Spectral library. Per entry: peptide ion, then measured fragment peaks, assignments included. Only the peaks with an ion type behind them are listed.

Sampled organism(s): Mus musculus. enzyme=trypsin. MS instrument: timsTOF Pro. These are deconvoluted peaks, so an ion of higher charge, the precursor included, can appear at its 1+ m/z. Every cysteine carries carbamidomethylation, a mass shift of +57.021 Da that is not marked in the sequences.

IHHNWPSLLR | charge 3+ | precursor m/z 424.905
251.153 287 b2
271.173 234 y2-NH3
401.282 214 y3
488.316 887 y4
502.260 346 b4
567.353 251 y5-H2O
568.348 251 y5-NH3
580.305 357 y9²⁺
585.371 999 y5
688.329 160 b5
885.491 299 y7
Reliability: 99%

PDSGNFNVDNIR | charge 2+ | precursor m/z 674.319
213.084 18 b2
300.116 22 b3
357.137 15 b4
402.246 53 y3
454.154 31 b5-NH3
471.183 17 b5
517.272 117 y4
601.222 25 b6-NH3
616.340 83 y5
715.265 19 b7-NH3
730.381 228 y6
732.300 16 b7
831.359 31 b8
877.452 189 y7
946.388 24 b9
991.494 36 y8
1048.516 64 y9
1135.542 74 y10
1250.572 61 y11
1347.627 999 precursor
Reliability: 99%

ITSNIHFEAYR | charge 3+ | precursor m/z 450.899
303.127 116 internal TSN
321.156 45 y2-NH3
409.219 73 y3
468.237 59 y7²⁺
538.261 302 y4
685.329 890 y5
822.387 999 y6
935.475 113 y7
1049.511 84 y8
1119.523 108 y9-NH3
1136.546 229 y9
1219.578 41 y10-H2O
1237.599 235 y10
Reliability: 99%

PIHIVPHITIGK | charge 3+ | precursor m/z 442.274
317.216 330 y3
334.183 236 internal VPH
348.200 447 b3
350.216 270 internal HIV
364.230 243 internal IHI
418.263 773 y4
447.268 356 internal HIVP
531.350 712 y5
542.339 147 b5-H2O
560.356 818 b5
668.405 938 y6
747.452 201 y7-H2O
765.460 999 y7
864.530 554 y8
977.605 240 y9
1114.676 623 y10
Reliability: 99%